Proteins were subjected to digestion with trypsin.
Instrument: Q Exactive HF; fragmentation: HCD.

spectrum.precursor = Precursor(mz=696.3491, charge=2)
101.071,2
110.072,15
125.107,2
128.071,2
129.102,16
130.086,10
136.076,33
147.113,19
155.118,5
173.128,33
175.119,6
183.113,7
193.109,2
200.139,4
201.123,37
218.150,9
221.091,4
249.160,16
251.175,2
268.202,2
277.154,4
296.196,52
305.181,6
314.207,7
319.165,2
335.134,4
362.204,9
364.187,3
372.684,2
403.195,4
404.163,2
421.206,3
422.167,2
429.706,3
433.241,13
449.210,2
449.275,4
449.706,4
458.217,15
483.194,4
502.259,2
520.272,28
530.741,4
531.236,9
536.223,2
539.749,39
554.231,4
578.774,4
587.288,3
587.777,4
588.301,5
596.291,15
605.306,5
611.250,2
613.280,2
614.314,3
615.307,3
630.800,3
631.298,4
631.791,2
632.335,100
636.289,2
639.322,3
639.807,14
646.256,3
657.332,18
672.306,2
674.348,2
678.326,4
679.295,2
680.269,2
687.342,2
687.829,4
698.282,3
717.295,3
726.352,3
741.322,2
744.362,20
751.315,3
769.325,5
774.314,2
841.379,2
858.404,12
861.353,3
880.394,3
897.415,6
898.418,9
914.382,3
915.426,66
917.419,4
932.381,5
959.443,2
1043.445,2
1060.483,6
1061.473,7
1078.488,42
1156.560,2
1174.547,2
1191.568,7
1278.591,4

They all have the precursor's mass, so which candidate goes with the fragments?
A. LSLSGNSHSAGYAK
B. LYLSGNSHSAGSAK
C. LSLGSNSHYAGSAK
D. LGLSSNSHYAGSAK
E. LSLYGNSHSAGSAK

Selected: E, LSLYGNSHSAGSAK.

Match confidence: 99%
Labelled peaks:
110.072 imm. H
129.102 y1-H2O
130.086 y1-NH3
136.076 imm. Y
147.113 y1
173.128 a2
183.113 b2-H2O
200.139 y2-H2O
201.123 b2
218.150 y2
221.091 int YG
249.160 int LY-CO
277.154 int LY
296.196 b3-H2O
305.181 y3
314.207 b3
335.134 int YGN
362.204 y4
364.187 int SLY
372.684 y8^2
421.206 int SLYG
422.167 int YGNS
429.706 y9^2
433.241 y5
449.210 y10-H2O^2
449.706 y10-NH3^2
458.217 y10^2
502.259 y6-H2O
520.272 y6
530.741 y11-H2O^2
531.236 y11-NH3^2
539.749 y11^2
578.774 b12-H2O^2
587.288 y12-H2O^2
587.777 b12^2
596.291 y12^2
630.800 y13-H2O^2
631.298 y13-H2O^2 M+1
639.322 y7-H2O
639.807 y13^2
657.332 y7
687.342 prec-H2O^2
687.829 prec-NH3^2
726.352 y8-H2O
744.362 y8
841.379 y9-NH3
858.404 y9
897.415 y10-H2O
915.426 y10
1060.483 y11-H2O
1078.488 y11
1174.547 b12
1191.568 y12